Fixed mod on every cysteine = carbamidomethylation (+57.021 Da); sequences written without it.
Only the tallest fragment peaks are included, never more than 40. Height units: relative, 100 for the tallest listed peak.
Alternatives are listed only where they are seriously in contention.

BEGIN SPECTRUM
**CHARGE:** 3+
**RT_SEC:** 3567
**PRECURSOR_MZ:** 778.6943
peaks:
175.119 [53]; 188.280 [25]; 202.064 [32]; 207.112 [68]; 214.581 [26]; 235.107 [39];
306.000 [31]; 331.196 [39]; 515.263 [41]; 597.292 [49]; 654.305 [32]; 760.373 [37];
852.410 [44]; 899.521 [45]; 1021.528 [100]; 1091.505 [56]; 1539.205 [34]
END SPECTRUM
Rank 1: FSSFYSQSQNHPVLDMGPHR (uncertain, 60%)
Fragment assignments: 175.119 y1; 207.112 a2; 235.107 b2; 597.292 y5; 1021.528 y9

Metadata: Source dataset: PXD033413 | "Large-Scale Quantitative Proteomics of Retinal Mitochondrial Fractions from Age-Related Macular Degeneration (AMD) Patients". The material is from Homo sapiens. Sample details: material: retinal pigment epithelium, organelle-enriched fraction; clinical group: no AMD (Minnesota Grading System stage 1). The peptides come from proteins digested with trypsin. The mass spectrometer was Orbitrap Fusion Lumos.